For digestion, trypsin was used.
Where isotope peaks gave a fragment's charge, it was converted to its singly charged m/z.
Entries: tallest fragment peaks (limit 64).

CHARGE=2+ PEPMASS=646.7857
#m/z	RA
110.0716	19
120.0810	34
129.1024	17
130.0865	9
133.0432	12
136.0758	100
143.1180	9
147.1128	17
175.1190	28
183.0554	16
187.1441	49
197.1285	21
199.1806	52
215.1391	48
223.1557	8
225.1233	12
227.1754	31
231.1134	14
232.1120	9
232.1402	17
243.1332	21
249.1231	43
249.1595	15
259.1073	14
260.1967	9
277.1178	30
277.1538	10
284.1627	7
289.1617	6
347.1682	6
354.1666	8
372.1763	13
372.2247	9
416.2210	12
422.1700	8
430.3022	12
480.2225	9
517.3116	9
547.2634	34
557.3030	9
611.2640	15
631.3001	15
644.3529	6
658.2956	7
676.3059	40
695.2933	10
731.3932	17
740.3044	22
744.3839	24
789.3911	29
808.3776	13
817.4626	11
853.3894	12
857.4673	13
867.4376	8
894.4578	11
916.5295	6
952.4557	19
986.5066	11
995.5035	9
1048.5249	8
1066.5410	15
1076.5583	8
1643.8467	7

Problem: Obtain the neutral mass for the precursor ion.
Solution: The neutral mass is 1291.557 Da, from (m/z − 1.00728) × 2.

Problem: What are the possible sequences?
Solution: EFYLEMTM(ox)GR
Estimated confidence: 95%
Close rivals: EFYLEM(ox)TMGR, 5%
These differ only in where the modification sits.

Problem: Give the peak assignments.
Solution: 120.0810 (immonium F) | 136.0758 (immonium Y) | 175.1190 (y1) | 232.1402 (y2) | 249.1231 (a2) | 259.1073 (b2-18) | 277.1178 (b2) | 422.1700 (b3-18) | 480.2225 (y4) | 547.2634 (y5-64) | 611.2640 (y5) | 676.3059 (y6-64) | 740.3044 (y6) | 789.3911 (y7-64) | 853.3894 (y7) | 952.4557 (y8-64)

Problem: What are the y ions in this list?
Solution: y1, y2, y4, y5, y6 and y7.